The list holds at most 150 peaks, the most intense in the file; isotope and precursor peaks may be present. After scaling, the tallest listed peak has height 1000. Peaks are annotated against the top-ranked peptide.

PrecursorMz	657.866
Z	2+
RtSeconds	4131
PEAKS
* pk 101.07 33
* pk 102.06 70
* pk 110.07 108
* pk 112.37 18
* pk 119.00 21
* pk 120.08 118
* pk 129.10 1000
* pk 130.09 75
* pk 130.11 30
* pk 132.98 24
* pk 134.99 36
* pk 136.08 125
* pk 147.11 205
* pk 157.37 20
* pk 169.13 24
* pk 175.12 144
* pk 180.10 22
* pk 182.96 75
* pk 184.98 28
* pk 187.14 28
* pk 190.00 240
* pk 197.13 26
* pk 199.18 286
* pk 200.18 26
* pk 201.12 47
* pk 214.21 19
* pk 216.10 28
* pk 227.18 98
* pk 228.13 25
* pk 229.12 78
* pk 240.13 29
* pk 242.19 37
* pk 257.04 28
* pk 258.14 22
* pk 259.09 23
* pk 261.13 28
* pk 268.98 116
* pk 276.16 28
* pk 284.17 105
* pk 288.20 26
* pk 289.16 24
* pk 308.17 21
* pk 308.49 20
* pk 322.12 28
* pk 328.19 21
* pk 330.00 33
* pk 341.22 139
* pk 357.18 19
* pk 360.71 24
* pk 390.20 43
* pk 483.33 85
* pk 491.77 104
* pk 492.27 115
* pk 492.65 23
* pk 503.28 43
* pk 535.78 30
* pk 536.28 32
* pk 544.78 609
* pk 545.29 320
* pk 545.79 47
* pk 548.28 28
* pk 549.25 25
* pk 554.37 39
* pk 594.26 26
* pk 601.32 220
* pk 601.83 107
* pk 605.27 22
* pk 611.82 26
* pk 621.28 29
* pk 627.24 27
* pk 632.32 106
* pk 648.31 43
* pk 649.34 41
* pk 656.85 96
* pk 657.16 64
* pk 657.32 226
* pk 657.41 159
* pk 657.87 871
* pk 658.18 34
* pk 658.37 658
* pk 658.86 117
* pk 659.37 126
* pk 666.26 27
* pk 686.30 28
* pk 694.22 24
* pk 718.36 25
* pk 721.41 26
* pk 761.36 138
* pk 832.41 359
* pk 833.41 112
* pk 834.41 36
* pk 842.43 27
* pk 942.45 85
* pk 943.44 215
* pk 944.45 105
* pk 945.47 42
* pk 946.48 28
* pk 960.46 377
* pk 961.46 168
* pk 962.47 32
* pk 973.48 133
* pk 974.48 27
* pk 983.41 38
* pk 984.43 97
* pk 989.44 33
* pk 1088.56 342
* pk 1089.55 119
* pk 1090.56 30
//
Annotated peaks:
101.07  imm. Q
102.06  imm. E
129.10  y1-18
130.09  y1-17
130.11  y1-18 M+1
147.11  y1
199.18  a2
200.18  a2 M+1
227.18  b2
228.13  int. LN
242.19  int. LK
258.14  y2-18
259.09  int. EE
276.16  y2
357.18  int. ELN
390.20  y3
483.33  b4
503.28  y4
535.78  y9-18^2
536.28  y9-17^2
544.78  y9^2
545.29  y9^2 M+1
545.79  y9^2 M+2
554.37  b5
601.32  y10^2
601.83  y10^2 M+1
632.32  y5
657.87  prec^2
658.37  prec^2 M+1
761.36  y6
832.41  y7
833.41  y7 M+1
834.41  y7 M+2
942.45  y8-18
943.44  y8-17
944.45  y8-17 M+1
960.46  y8
961.46  y8 M+1
962.47  y8 M+2
1088.56  y9
Hits:
* ILKQAEELNEK, probability 99%
PTMs: none; Molecular formula: C57H99N15O20; Cleavages seen: 10 of 10; Protein: ATP-dependent DNA helicase Q1 (RECQL, P46063); Organism: Homo sapiens; Neutral mass: 1313.717 Da; Order not shown by the fragments: none

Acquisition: Organism of origin: Homo sapiens. Experimental condition: strain: HCC1143; material: cells; extract: HLA class I bound peptides (immunoprecipitation); method: Q Exactive. MS2 fragmentation method: HCD.